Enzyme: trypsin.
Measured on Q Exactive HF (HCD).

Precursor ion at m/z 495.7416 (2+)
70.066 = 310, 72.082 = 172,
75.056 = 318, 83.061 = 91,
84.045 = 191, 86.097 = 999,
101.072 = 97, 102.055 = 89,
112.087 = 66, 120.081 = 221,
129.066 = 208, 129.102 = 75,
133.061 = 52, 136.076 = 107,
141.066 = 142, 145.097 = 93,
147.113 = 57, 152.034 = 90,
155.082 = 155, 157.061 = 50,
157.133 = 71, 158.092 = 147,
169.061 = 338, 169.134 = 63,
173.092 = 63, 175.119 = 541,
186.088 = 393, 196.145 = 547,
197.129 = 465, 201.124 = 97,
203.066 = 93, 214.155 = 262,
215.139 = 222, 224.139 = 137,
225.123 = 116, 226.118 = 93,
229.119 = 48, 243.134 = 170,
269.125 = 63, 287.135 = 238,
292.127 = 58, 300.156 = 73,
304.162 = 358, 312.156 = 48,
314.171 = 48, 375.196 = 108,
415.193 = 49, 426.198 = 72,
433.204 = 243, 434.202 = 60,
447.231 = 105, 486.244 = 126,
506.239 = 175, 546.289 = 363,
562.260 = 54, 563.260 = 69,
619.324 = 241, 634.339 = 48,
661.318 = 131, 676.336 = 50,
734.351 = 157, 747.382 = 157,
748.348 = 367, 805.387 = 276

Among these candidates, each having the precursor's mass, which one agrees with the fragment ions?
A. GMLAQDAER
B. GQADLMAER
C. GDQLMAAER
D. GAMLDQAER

GQADLMAER, candidate B. The matched b and y ions number 3 for A, 8 for B, 3 for C and 4 for D.

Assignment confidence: 0.99
Assigned peaks: 175.119 is y1, 304.162 is y2, 375.196 is y3, 506.239 is y4, 619.324 is y5, 734.351 is y6, 805.387 is y7, 186.088 is b2, 287.135 is y2-NH3, 169.061 is b2-NH3, 158.092 is a2, 300.156 is int ADL, 84.045 is immonium E-H2O, 86.097 is immonium L/I, 101.072 is immonium Q, 102.055 is immonium E, 112.087 is immonium R-NH3
Probably co-isolated: QLSDIEER, 2+, precursor 495.25. Ions: 433.204 is y3, 546.289 is y4, 661.318 is y5, 748.348 is y6